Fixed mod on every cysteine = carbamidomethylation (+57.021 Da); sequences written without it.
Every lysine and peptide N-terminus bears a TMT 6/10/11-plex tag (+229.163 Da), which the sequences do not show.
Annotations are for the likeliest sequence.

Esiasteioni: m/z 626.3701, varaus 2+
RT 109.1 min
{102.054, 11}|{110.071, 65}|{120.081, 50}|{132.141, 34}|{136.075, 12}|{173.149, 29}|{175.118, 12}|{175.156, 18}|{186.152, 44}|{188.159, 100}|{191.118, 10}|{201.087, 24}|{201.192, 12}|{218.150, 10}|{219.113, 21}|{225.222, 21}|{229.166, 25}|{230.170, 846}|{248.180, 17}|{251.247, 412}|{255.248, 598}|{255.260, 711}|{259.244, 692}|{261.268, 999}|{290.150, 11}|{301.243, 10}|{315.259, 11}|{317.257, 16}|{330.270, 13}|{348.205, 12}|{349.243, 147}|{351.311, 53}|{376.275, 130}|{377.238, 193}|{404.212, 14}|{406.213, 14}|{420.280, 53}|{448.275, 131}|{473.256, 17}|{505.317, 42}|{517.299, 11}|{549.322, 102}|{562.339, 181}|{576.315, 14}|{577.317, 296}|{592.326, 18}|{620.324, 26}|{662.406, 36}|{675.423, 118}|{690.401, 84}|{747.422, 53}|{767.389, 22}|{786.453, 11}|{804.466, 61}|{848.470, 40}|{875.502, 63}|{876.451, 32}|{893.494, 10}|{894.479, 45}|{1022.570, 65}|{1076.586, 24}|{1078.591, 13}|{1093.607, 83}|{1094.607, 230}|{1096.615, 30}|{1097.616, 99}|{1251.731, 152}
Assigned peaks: 376.28: y1 +K | 505.32: y2 +E | 562.34: y3 +G | 675.42: y4 +L | 804.47: y5 +E | 875.50: y6 +A | 377.24: b1 +F | 448.28: b2 +A | 577.32: b3 +E | 690.40: b4 +L | 747.42: b5 +G | 786.45: y5-18 | 349.24: a1 | 420.28: a2 | 549.32: a3 | 662.41: a4 | 1251.73: precursor | 102.05: imm E | 120.08: imm F | 230.17: intact tag
Top candidate: FAELGEK
Confidence: very strong, 99%
Modifications: only the fixed ones
Formula: C52[13C]8H96N10[15N]2O16
Error: -1.6 ppm
Explained intensity: 37%
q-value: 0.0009
Order not shown by the fragments: none

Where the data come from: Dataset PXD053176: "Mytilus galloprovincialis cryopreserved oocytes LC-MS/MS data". Material from Mytilus galloprovincialis was analysed. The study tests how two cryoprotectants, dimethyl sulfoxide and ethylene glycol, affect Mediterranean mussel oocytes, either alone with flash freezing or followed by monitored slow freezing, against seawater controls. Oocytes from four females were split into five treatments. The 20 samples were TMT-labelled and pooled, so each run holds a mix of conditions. The sample: material: oocytes; multiplexed conditions: seawater control, DMSO 1.5 M, ethylene glycol 1.5 M, each cryoprotectant with flash freezing or monitored slow freezing; fraction: 5. The proteins underwent trypsin digestion. The peptides were measured on LTQ Orbitrap Elite.